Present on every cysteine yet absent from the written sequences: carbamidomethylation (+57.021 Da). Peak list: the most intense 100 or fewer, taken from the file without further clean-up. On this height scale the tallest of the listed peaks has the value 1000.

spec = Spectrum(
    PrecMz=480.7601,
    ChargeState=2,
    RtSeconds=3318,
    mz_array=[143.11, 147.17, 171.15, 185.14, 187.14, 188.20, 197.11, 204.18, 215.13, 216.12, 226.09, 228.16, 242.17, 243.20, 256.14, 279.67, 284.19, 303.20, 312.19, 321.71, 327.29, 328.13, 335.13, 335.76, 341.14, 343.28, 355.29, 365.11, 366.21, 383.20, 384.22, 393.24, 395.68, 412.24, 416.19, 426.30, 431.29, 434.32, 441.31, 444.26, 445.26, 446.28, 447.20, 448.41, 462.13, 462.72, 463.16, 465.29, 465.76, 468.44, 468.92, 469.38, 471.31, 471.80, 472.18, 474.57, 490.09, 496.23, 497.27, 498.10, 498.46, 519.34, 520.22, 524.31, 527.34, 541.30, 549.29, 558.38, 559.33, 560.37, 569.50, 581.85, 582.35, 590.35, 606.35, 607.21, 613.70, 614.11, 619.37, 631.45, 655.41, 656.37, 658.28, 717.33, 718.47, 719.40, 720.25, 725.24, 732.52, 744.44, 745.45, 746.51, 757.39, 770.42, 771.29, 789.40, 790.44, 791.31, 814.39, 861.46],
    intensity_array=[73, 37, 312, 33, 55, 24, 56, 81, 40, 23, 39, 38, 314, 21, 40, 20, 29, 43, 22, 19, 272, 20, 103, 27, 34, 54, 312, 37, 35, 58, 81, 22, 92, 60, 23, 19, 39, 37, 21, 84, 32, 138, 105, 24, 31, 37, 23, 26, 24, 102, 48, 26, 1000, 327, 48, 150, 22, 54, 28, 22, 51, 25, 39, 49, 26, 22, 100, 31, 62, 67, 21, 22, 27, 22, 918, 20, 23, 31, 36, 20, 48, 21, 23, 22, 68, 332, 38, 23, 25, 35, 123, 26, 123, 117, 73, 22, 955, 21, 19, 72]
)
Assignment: VAALGDMVGK
Match probability: 99%
Next best: nothing close
Molecular formula: C41H73N11O13S | Intensity explained: 61% | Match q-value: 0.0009 | Source protein: Cysteine synthase (AB1Y20_004784, A0AB34IZ40) | Position in protein: 32-41 | Specificity: one end was not made by the enzyme | Residues whose order the peaks leave open: none
Ion assignments:
143.11 a2
147.17 y1
171.15 b2
187.14 y2-NH3
204.18 y2
242.17 b3
303.20 y3
327.29 a4
355.29 b4
395.68 y8²⁺
412.24 b5
434.32 y4
471.31 p-H2O²⁺
527.34 b6
549.29 y5
606.35 y6
607.21 y6 M+1
658.28 b7
719.40 y7
720.25 y7 M+1
757.39 b8
790.44 y8
791.31 y8 M+1
814.39 b9
861.46 y9

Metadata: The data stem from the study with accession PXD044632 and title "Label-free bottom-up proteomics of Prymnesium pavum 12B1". The material is from Prymnesium parvum. Sample details: strain: 12B1; material: lyophilized cell pellet; extract: tryptic peptides (urea/SDS lysate). The digestion used trypsin. Instrument used: Orbitrap Fusion. Fragmentation used: CID. Fragment tolerance: 0.5 m/z.